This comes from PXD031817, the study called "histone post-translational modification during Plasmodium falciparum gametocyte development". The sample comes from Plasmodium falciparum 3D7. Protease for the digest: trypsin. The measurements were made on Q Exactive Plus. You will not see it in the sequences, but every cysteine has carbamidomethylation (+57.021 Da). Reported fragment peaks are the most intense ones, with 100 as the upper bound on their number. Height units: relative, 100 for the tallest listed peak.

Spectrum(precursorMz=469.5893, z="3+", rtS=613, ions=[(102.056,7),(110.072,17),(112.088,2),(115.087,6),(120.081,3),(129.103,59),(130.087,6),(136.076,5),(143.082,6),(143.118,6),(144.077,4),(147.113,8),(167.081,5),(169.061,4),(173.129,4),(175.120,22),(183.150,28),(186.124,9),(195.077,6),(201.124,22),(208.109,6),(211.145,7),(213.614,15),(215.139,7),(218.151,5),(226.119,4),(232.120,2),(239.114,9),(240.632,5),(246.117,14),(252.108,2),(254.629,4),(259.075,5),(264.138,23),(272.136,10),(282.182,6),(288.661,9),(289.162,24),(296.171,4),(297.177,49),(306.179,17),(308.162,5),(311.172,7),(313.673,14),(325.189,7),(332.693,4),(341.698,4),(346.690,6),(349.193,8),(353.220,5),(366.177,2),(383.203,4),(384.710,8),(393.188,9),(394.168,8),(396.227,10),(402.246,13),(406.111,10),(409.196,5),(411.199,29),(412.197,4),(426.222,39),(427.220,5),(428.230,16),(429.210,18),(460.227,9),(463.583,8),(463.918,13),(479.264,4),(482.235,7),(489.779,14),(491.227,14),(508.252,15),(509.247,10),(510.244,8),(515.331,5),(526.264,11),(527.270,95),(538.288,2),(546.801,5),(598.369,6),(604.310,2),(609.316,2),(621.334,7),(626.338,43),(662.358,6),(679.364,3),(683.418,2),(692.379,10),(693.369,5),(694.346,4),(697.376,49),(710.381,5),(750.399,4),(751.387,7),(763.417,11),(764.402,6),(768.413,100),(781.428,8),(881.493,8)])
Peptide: EGKNPIAAVTHNR
Estimated confidence: 0.99
Elemental formula: C59H99N21O19
Calculated monoisotopic mass: 1405.7426 Da
Precursor error: +2.5 ppm
Bond coverage: 10 of 12
Taxon: Plasmodium falciparum
Neutral mass: 1405.746 Da
Residues the ladder does not order: E1-K3
Annotated peaks: [(175.12, "y1"), (289.16, "y2"), (426.22, "y3"), (213.61, "y3++"), (527.27, "y4"), (264.14, "y4++"), (626.34, "y5"), (313.67, "y5++"), (697.38, "y6"), (349.19, "y6++"), (768.41, "y7"), (384.71, "y7++"), (881.49, "y8"), (489.78, "y9++"), (546.80, "y10++"), (429.21, "b4"), (526.26, "b5"), (710.38, "b7"), (781.43, "b8"), (272.14, "y2-NH3"), (409.20, "y3-NH3"), (510.24, "y4-NH3"), (609.32, "y5-NH3"), (679.36, "y6-H2O"), (750.40, "y7-H2O"), (751.39, "y7-NH3"), (538.29, "y10-NH3++"), (169.06, "b2-H2O"), (411.20, "b4-H2O"), (508.25, "b5-H2O"), (254.63, "b5-H2O++"), (621.33, "b6-H2O"), (311.17, "b6-H2O++"), (692.38, "b7-H2O"), (346.69, "b7-H2O++"), (763.42, "b8-H2O"), (764.40, "b8-NH3"), (102.06, "a1"), (463.58, "prec-H2O+++"), (463.92, "prec-NH3+++"), (115.09, "internal AA-CO"), (143.08, "internal AA"), (173.13, "internal VT-CO"), (183.15, "internal PI-CO"), (186.12, "internal GK"), (201.12, "internal VT"), (211.15, "internal PI"), (239.11, "internal TH"), (252.11, "internal HN"), (282.18, "internal PIA"), (325.19, "internal NPI"), (353.22, "internal PIAA"), (396.23, "internal NPIA"), (110.07, "imm H"), (112.09, "imm R-NH3")]